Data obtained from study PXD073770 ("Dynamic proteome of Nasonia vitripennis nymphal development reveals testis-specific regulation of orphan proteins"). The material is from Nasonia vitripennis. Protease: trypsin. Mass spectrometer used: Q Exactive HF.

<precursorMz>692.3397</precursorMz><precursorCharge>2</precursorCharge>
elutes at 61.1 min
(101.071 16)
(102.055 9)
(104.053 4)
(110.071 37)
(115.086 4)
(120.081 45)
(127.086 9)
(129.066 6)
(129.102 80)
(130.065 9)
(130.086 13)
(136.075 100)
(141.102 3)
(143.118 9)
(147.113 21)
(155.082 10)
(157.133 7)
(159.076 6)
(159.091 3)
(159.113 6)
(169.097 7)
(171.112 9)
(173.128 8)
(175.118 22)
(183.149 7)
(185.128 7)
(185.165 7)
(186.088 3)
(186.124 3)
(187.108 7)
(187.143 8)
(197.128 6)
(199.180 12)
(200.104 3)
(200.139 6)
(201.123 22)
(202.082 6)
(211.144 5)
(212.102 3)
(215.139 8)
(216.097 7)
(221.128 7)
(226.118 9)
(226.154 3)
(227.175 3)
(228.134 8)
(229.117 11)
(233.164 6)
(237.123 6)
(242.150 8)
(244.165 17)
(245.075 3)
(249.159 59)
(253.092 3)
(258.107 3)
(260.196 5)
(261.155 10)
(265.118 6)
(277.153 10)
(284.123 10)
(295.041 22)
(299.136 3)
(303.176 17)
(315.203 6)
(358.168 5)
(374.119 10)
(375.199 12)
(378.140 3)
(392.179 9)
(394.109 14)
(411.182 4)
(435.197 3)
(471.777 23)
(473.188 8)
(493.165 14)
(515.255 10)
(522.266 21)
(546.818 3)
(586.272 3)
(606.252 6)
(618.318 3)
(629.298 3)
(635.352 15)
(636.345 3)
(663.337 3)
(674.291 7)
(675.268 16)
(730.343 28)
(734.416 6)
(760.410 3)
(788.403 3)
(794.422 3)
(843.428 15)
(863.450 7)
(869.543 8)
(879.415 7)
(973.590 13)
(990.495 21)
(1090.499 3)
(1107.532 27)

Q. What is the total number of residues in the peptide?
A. Its length is 11 residues.

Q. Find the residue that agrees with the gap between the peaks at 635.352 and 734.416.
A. The gap comes to 99.064. The residue that fits is valine (V), residue mass 99.068.

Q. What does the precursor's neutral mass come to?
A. The expression (m/z − 1.00728) × 2 evaluates to 1382.665 Da.

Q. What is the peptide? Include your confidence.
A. YIDEEVIFNNK, 90%

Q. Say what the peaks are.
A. immonium E = 102.055 | immonium F = 120.081 | y1-H2O = 129.102 | y1-NH3 = 130.086 | immonium Y = 136.075 | y1 = 147.113 | a2 = 249.159 | y2 = 261.155 | b2 = 277.153 | y3-NH3 = 358.168 | int. DEE = 374.119 | y3 = 375.199 | b3 = 392.179 | int. DEEV = 473.188 | y4 = 522.266 | y5-NH3 = 618.318 | y5 = 635.352 | y6 = 734.416 | y7 = 863.450 | y9-NH3 = 1090.499 | y9 = 1107.532